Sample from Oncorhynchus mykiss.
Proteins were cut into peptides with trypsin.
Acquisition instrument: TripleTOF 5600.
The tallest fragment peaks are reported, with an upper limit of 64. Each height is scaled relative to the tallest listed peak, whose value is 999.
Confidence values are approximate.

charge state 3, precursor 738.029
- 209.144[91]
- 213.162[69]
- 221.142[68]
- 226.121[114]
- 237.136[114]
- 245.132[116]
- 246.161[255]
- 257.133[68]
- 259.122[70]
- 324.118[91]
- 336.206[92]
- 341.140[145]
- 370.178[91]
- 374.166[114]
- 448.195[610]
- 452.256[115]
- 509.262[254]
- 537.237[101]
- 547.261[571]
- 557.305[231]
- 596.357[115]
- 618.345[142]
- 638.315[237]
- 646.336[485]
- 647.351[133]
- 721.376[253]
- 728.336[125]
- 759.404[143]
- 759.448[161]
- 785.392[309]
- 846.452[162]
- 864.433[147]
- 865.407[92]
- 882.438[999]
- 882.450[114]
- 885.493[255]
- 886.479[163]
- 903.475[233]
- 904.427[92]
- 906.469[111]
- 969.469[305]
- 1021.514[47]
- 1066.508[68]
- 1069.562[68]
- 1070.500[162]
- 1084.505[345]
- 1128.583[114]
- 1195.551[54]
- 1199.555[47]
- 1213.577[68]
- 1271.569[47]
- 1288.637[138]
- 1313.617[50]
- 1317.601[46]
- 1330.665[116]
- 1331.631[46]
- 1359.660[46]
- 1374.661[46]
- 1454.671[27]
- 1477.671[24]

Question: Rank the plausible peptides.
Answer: YFHVVISGPQDSPFEGGTFK
Conf.: high
Next best: n/a

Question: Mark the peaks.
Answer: 882.438 -> y8, 448.195 -> b3, 547.261 -> b4, 646.336 -> b5, 1084.505 -> y10, 785.392 -> y7, 969.469 -> y9, 638.315 -> y6, 903.475 -> b8, 846.452 -> b7, 864.433 -> y8-H2O, 618.345 -> a5, 1330.665 -> b12, 452.256 -> y4, 226.121 -> internal-PQ, 237.136 -> internal-HV, 1128.583 -> b10, 336.206 -> internal-HVV, 865.407 -> y8-NH3, 213.162 -> internal-VI, 1313.617 -> b12-NH3

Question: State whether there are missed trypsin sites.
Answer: No missed cleavages.

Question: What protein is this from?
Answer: Ubiquitin-conjugating enzyme E2N (LOC110490533, A0A8C7PMR5), residues 42 to 61 (shared; other genes: 1).

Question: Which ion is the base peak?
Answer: m/z: 882.438 | Ion: y8 | Description: the last 8 residues (PFEGGTFK), charge 1+

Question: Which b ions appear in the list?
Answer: b3, b4, b5, b7, b8, b10 and b12.